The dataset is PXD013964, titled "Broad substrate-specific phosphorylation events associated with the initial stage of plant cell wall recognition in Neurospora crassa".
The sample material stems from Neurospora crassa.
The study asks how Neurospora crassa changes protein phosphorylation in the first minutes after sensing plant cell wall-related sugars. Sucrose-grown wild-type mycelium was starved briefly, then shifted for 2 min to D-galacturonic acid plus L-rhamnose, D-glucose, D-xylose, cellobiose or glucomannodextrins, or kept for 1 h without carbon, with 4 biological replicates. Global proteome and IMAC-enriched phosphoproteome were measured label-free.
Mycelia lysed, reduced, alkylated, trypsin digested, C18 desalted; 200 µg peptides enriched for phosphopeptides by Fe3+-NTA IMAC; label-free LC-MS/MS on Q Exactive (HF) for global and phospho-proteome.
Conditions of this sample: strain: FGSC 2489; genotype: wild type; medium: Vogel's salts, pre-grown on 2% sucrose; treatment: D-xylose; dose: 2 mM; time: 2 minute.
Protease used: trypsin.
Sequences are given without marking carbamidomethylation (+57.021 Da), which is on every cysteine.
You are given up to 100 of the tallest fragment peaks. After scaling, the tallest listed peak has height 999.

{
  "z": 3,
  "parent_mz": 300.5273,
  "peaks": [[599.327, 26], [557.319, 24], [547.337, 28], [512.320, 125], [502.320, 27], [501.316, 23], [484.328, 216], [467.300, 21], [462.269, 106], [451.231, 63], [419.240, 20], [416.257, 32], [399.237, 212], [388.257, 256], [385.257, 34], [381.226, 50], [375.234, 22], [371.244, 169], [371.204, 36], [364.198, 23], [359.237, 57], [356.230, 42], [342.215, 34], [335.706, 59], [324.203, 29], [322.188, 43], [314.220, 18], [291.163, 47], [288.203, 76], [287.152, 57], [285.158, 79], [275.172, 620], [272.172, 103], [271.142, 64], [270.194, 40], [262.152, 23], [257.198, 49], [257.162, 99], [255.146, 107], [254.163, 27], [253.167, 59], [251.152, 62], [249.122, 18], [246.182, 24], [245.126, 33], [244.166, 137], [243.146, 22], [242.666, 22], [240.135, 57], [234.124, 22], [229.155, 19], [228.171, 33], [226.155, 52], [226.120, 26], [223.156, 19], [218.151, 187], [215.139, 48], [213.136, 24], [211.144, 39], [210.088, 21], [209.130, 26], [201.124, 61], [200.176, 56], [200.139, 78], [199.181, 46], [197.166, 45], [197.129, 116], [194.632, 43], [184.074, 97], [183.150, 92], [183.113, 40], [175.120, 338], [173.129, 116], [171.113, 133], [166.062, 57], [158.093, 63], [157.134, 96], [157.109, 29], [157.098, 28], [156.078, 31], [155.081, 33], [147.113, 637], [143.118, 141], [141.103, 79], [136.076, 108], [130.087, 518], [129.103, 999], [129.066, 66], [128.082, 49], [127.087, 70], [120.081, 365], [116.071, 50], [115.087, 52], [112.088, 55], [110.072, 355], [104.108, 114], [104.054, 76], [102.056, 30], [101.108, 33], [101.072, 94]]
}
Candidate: KVGGGILGAK
Confidence: very high
Error: +0.1 ppm
Organism: Neurospora crassa
Precursor neutral mass: 898.560 Da
Residues the ladder does not order: K1-V2
Annotation:
101.108,a1
129.103,y1-H2O
130.087,y1-NH3
147.113,y1
194.632,y4²⁺
200.139,y2-H2O
200.176,a2
201.124,y2-NH3
211.144,b2-NH3
218.151,y2
228.171,b2
257.162,y3-H2O
257.198,a3
271.142,int VGGG
275.172,y3
285.158,int GGGI
314.220,a4
324.203,b4-H2O
342.215,b4
371.244,a5
381.226,b5-H2O
388.257,y4
399.237,b5
484.328,a6
512.320,b6